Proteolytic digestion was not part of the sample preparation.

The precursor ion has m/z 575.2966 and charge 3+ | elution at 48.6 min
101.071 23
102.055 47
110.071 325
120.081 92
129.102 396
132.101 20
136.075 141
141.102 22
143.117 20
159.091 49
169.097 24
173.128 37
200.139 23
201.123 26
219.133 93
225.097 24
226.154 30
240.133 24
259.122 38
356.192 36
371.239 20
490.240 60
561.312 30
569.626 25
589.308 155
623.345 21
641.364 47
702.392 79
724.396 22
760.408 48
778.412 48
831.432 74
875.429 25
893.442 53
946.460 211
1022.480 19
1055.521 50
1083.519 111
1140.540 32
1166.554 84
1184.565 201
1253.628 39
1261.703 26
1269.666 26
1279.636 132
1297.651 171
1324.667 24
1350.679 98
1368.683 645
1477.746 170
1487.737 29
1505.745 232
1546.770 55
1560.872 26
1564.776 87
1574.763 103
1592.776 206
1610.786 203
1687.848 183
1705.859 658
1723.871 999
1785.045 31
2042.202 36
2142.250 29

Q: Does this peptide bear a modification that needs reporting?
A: None.

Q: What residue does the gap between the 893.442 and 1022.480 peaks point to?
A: The step is 129.038; glutamate (E) has residue mass 129.043 and matches it.

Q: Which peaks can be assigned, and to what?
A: y(1) +L at 132.10; y(2) +S at 219.13; y(3) +H at 356.19; y(6) +TLA at 641.36; y(7) +H at 778.41; y(8) +D at 893.44; y(9) +E at 1022.48; b(4) at 490.24; b(5) +V at 589.31; b(6) +L at 702.39; b(7) +E at 831.43; b(8) +D at 946.46; b(9) +H at 1083.52; b(10) +T at 1184.57; b(11) +L at 1297.65; b(12) +A at 1368.68; b(13) +H at 1505.75; b(14) +S at 1592.78; y(2)-H2O at 201.12; y(6)-H2O at 623.35; y(7)-H2O at 760.41; y(8)-H2O at 875.43; b(10)-H2O at 1166.55; b(11)-H2O at 1279.64; b(12)-H2O at 1350.68; b(13)-H2O at 1487.74; b(14)-H2O at 1574.76; a(5) at 561.31; a(9) at 1055.52; a(13) at 1477.75; a(14) at 1564.78; precursor at 1723.87; internal HS at 225.10; immonium E at 102.06; immonium H at 110.07; immonium F at 120.08

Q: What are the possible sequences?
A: RDFAVLEDHTLAHSL (99%)

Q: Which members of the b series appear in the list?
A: b4, b5, b6, b7, b8, b9, b10, b11, b12, b13 and b14.

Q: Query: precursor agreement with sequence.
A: That is an error of -0.6 ppm, since the calculated m/z is 575.2969.

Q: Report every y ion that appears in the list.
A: y1, y2, y3, y6, y7, y8 and y9.

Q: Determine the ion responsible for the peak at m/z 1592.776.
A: The ion b(14) gives the peak at m/z 1592.776; it corresponds to the first 14 residues (RDFAVLEDHTLAHS), charge 1+.